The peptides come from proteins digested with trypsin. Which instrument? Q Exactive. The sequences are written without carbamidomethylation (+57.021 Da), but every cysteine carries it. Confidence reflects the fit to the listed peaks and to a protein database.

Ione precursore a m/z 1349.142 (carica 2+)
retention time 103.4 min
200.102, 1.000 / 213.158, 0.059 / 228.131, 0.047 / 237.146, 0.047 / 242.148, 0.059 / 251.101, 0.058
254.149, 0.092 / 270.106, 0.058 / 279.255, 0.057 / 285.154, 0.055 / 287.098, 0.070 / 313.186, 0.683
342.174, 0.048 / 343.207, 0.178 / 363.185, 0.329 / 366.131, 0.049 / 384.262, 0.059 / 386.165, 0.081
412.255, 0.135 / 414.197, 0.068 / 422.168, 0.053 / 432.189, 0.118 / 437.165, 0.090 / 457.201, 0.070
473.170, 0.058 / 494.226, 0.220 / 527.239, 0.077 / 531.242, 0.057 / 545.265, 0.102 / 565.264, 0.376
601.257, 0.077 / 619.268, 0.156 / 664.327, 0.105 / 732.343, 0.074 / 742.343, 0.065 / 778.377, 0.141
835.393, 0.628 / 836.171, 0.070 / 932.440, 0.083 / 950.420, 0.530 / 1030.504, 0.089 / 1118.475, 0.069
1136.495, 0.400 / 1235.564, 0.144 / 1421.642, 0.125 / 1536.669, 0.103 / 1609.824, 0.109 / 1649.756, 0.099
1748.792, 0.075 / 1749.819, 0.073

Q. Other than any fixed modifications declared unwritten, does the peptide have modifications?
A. Yes - deamidation on N16.

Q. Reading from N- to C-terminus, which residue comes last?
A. Lysine, symbol K.

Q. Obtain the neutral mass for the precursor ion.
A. Subtract 1.00728 from the m/z and multiply the result by 2: 2696.269 Da.

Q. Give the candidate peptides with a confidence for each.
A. AQIVSYDATVLDWVWN(+0.98)GNVAMSEK (0.99)

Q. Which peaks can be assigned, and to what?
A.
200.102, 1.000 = b2 / 213.158, 0.059 = internal IV / 228.131, 0.047 = unassigned / 237.146, 0.047 = unassigned / 242.148, 0.059 = internal QI / 251.101, 0.058 = internal SY
254.149, 0.092 = unassigned / 270.106, 0.058 = unassigned / 279.255, 0.057 = unassigned / 285.154, 0.055 = internal NVA / 287.098, 0.070 = internal N(+0.98)GN / 313.186, 0.683 = b3
342.174, 0.048 = internal GNVA / 343.207, 0.178 = unassigned / 363.185, 0.329 = y3 / 366.131, 0.049 = unassigned / 384.262, 0.059 = a4 / 386.165, 0.081 = internal N(+0.98)GNV
412.255, 0.135 = b4 / 414.197, 0.068 = unassigned / 422.168, 0.053 = unassigned / 432.189, 0.118 = unassigned / 437.165, 0.090 = internal SYDA / 457.201, 0.070 = unassigned
473.170, 0.058 = unassigned / 494.226, 0.220 = y4 / 527.239, 0.077 = unassigned / 531.242, 0.057 = unassigned / 545.265, 0.102 = unassigned / 565.264, 0.376 = y5
601.257, 0.077 = unassigned / 619.268, 0.156 = unassigned / 664.327, 0.105 = y6 / 732.343, 0.074 = unassigned / 742.343, 0.065 = unassigned / 778.377, 0.141 = y7
835.393, 0.628 = y8 / 836.171, 0.070 = unassigned / 932.440, 0.083 = b9-NH3 / 950.420, 0.530 = y9 / 1030.504, 0.089 = b10-H2O / 1118.475, 0.069 = y10-H2O
1136.495, 0.400 = y10 / 1235.564, 0.144 = y11 / 1421.642, 0.125 = y12 / 1536.669, 0.103 = y13 / 1609.824, 0.109 = unassigned / 1649.756, 0.099 = y14
1748.792, 0.075 = unassigned / 1749.819, 0.073 = unassigned

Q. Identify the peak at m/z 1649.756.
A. At m/z 1649.756 the ion is y14, which denotes the last 14 residues (LDWVWNGNVAMSEK), charge 1+.